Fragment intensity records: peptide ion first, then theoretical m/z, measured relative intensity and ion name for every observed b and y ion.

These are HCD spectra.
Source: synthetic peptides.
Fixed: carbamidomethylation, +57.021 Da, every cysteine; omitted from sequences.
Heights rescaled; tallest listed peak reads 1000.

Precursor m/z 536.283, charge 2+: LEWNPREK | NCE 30
147.113 60 (y1)
243.134 400 (b2)
276.155 20 (y2)
322.180 10 (y5 2+)
415.219 460 (y6 2+)
429.213 60 (b3)
432.257 20 (y3)
479.741 210 (y7 2+)
529.309 640 (y4)
543.256 40 (b4)
643.352 420 (y5)
796.410 20 (b6)
829.432 1000 (y6)
925.453 30 (b7)
958.474 200 (y7)

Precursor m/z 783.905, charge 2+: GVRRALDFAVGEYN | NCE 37
133.061 160 (y1)
157.097 50 (b2)
296.124 250 (y2)
313.198 40 (b3)
384.727 1000 (b7 2+)
458.262 150 (b8 2+)
469.299 30 (b4)
493.780 260 (b9 2+)
540.336 20 (b5)
543.314 110 (b10 2+)
571.825 160 (b11 2+)
581.257 20 (y5)
636.346 480 (b12 2+)
653.421 40 (b6)
717.878 70 (b13 2+)
768.448 160 (b7)
986.553 30 (b9)
1085.621 10 (b10)
1142.643 10 (b11)
1271.686 20 (b12)

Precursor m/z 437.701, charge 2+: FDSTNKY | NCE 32
182.081 1000 (y1)
263.103 910 (b2)
310.176 870 (y2)
350.135 120 (b3)
424.219 360 (y3)
525.267 290 (y4)
612.299 970 (y5)
727.326 970 (y6)

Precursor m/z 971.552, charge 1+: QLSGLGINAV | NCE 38
118.086 48 (y1)
189.123 214 (y2)
242.150 1000 (b2)
303.166 167 (y3)
329.182 357 (b3)
386.203 500 (b4)
499.287 143 (b5)
556.309 310 (b6)
854.473 48 (b9)

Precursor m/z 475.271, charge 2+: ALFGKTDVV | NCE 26
118.086 230 (y1)
185.128 380 (b2)
217.155 30 (y2)
332.197 20 (b3)
367.198 10 (b7 2+)
383.211 120 (y7 2+)
439.753 30 (y8 2+)
517.313 10 (b5)
561.324 30 (y5)
618.346 320 (y6)
733.388 200 (b7)
765.414 1000 (y7)
832.456 230 (b8)
878.498 10 (y8)

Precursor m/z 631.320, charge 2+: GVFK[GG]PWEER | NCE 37
157.097 30 (b2)
175.119 110 (y1)
304.162 140 (y2)
358.672 10 (y5 2+)
433.204 30 (y3)
479.743 20 (b7 2+)
546.303 20 (b4)
619.283 50 (y4)
643.356 30 (b5)
716.336 1000 (y5)
958.474 110 (y6)
1105.542 100 (y7)

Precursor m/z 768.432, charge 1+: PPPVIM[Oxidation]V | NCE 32
195.113 170 (b2)
265.122 110 (y2)
292.166 30 (b3)
378.206 150 (y3)
391.234 430 (b4)
504.318 490 (b5)
574.327 310 (y5)
651.353 80 (b6)
671.380 1000 (y6)

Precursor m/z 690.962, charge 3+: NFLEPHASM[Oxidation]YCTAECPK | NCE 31
147.113 50 (y1)
244.166 400 (y2)
262.119 310 (b2)
375.203 190 (b3)
404.196 240 (y3)
405.201 30 (b7 2+)
433.181 20 (y7 2+)
533.239 120 (y4)
604.276 190 (y5)
705.324 390 (y6)
735.794 260 (y12 2+)
784.321 1000 (y13 2+)
848.842 70 (y14 2+)
865.354 180 (y7)
905.384 260 (y15 2+)
1028.418 140 (y8)
1175.453 30 (y9)
1262.485 110 (y10)
1333.522 130 (y11)